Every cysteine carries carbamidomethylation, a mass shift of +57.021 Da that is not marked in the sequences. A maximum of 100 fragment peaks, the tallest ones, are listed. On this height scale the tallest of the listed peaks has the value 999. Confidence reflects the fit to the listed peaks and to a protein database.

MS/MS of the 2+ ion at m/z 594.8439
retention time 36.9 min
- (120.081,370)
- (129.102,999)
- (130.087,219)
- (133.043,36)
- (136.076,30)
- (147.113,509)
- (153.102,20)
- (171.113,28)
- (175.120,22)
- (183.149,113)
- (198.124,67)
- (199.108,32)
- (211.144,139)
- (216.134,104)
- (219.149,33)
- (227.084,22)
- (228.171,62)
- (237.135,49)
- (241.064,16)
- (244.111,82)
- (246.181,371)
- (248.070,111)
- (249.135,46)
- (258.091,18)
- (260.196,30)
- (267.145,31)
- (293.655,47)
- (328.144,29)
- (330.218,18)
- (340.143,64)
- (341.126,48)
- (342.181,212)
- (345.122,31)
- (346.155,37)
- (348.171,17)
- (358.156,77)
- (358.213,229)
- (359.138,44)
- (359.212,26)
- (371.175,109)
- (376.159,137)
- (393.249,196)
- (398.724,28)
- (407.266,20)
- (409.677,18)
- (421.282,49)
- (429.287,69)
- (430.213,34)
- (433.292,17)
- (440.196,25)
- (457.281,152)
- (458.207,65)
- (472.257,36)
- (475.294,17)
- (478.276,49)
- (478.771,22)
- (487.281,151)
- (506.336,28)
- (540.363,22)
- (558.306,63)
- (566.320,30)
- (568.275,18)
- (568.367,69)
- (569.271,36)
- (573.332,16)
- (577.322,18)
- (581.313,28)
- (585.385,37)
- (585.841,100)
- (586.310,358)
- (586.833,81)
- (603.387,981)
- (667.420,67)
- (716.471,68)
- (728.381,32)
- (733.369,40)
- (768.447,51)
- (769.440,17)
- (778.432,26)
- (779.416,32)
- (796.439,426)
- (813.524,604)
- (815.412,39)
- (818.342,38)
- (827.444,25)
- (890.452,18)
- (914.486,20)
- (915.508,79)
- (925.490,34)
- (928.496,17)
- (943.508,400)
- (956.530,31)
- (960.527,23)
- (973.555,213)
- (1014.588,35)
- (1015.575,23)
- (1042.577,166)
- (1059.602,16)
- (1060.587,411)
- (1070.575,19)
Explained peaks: 147.11: y(1) +K, 246.18: y(2) +V, 393.25: y(3) +F, 506.34: y(4) +L, 603.39: y(5) +P, 716.47: y(6) +I, 813.52: y(7) +P, 407.27: y(7)^2, 973.56: y(8) +C, 487.28: y(8)^2, 1060.59: y(9) +S, 216.13: b(2) +KS, 293.66: b(5)^2 +CPI, 342.18: b(6)^2 +P, 796.44: b(7) +L, 398.72: b(7)^2, 943.51: b(8) +F, 472.26: b(8)^2, 1042.58: b(9) +V, 129.10: y(1)-H2O, 130.09: y(1)-NH3, 228.17: y(2)-H2O, 956.53: y(8)-NH3, 478.77: y(8)-NH3^2, 198.12: b(2)-H2O, 199.11: b(2)-NH3, 358.16: b(3)-H2O, 359.14: b(3)-NH3, 569.27: b(5)-NH3, 778.43: b(7)-H2O, 779.42: b(7)-NH3, 925.49: b(8)-H2O, 348.17: a(3), 768.45: a(7), 915.51: a(8), 1014.59: a(9), 585.84: parent-H2O^2, 183.15: PI-CO internal, 211.14: PI internal, 248.07: SC internal, 258.09: CP internal, 345.12: SCP internal, 358.21: PLF internal, 371.18: CPI internal, 421.28: PIPL internal, 457.28: PLFV internal, 458.21: SCPI internal, 667.42: PIPLFV internal, 120.08: immonium F, 133.04: immonium C(cam)
Peptide candidates:
* KSCPIPLFVK (confidence 99%)
Monoisotopic mass: 1187.6737 Da; Mass error: -0.3 ppm; Cleavages seen: 9 of 9; Neutral mass: 1187.673 Da

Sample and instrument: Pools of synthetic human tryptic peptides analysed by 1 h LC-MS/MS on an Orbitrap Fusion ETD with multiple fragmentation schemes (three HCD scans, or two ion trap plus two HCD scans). Recorded for this sample: run type: standard. Method used for fragmentation: HCD. Material: synthetic peptides.